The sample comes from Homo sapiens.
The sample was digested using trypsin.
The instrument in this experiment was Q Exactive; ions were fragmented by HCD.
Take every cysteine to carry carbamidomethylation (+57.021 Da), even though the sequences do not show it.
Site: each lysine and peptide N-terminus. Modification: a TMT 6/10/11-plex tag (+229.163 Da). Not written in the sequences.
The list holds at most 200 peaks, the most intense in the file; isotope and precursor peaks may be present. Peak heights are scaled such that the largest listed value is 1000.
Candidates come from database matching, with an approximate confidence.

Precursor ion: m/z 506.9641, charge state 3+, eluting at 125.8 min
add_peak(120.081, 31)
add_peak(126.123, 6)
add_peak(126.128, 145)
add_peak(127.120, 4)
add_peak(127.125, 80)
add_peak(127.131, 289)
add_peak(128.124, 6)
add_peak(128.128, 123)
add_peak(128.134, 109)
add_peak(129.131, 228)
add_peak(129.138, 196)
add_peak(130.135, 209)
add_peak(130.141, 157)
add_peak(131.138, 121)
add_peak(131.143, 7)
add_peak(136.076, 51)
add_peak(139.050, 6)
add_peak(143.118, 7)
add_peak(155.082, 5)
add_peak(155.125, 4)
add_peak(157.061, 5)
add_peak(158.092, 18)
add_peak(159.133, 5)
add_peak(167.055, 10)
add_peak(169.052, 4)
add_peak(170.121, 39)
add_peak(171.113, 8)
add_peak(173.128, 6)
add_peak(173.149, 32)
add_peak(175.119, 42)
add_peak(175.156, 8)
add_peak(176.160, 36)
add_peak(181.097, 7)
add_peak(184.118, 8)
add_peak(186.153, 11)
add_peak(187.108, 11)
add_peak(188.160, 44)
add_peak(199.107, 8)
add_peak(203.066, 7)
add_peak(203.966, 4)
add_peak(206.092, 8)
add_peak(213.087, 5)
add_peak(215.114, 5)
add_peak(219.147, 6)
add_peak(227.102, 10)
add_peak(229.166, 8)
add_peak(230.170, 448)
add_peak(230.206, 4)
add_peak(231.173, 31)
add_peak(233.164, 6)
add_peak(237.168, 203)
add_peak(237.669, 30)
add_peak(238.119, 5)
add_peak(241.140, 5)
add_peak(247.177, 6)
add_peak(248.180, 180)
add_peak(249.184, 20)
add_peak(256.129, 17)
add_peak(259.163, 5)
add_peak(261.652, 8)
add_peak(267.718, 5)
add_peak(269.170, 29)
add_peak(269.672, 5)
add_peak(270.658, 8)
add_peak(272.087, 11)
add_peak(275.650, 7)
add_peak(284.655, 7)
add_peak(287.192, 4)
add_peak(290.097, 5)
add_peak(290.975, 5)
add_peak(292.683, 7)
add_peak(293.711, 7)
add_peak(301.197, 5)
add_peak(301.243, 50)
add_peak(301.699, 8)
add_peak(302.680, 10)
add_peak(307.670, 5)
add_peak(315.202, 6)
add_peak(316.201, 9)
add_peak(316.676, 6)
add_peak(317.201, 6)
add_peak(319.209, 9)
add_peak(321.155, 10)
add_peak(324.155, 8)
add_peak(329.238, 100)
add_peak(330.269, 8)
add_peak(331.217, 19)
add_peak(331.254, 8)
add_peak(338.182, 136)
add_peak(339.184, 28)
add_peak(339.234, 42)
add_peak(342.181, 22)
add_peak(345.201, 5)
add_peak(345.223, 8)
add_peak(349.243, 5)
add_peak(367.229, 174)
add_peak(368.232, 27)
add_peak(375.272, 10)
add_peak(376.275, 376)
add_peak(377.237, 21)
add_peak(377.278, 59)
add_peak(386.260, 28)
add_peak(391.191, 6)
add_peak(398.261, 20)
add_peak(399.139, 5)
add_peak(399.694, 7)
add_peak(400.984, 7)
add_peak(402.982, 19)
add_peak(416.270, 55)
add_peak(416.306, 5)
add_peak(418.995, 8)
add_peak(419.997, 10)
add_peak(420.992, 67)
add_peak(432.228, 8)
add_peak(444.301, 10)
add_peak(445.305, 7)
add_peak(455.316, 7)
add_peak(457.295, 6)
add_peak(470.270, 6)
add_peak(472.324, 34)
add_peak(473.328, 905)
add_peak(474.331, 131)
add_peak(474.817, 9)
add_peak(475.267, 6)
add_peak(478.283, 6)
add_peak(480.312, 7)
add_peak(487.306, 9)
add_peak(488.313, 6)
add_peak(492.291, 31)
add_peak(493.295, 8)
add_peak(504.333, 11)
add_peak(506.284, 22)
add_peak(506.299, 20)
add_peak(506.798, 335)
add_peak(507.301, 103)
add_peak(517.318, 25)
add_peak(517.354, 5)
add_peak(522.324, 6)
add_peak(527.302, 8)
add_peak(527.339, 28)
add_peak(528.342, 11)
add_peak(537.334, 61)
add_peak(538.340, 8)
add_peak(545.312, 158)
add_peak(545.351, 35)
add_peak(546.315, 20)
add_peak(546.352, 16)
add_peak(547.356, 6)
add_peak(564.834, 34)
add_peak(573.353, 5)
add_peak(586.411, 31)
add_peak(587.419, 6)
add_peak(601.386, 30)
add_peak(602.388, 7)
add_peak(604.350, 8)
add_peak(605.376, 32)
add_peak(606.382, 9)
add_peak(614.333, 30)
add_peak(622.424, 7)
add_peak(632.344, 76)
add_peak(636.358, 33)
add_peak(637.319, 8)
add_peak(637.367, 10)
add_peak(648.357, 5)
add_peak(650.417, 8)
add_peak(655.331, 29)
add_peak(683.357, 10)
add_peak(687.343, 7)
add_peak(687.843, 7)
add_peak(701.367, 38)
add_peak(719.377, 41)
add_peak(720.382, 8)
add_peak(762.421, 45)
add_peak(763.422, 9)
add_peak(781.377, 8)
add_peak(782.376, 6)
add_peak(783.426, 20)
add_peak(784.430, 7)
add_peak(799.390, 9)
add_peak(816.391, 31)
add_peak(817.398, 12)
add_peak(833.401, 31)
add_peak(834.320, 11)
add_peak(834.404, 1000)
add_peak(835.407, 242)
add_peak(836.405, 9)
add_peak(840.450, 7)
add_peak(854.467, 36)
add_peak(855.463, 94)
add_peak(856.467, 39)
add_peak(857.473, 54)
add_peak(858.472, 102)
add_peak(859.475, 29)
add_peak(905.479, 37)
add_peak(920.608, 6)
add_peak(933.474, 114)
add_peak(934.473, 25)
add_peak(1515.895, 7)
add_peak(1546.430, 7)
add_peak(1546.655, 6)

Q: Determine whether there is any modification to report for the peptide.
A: No.

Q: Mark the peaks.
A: y1 at 376.275, y2 at 473.328, y2^2 at 237.168, y3 at 586.411, y3^2 at 293.711, b1 at 329.238, b2 at 416.270, b3 at 545.312, b4 at 632.344, b5 at 719.377, b6 at 834.404, b7 at 933.474, y2-H2O at 455.316, b2-H2O at 398.261, b3-H2O at 527.302, b4-H2O at 614.333, b5-H2O at 701.367, b6-H2O at 816.391, a1 at 301.243, a3 at 517.318, a4 at 604.350, a7 at 905.479, int. SD at 203.066, int. SSD-H2O at 272.087, int. SSD at 290.097, intact tag at 230.170, reporter at 126.123, reporter at 126.128, reporter at 127.120, reporter at 127.125, reporter at 127.131, reporter at 128.124, reporter at 128.128, reporter at 128.134, reporter at 129.131, reporter at 129.138, reporter at 130.135, reporter at 130.141, reporter at 131.138, reporter at 131.143, intact tag iso1 at 231.173, y2^2 iso1 at 237.669, y1 iso1 at 377.278, y2 iso1 at 474.331, b3 iso1 at 546.315, y3 iso1 at 587.419, b5 iso1 at 720.382, b6-H2O iso1 at 817.398, b6 iso1 at 835.407, b6 iso2 at 836.405, b7 iso1 at 934.473

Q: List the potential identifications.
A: VSESSDVLPK
Estimated confidence: 99%

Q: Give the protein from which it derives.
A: Keratin, type II cytoskeletal 8 (KRT8, P05787), residues 474 to 483.

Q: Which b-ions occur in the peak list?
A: b1, b2, b3, b4, b5, b6 and b7.

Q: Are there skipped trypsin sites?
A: Count: 0.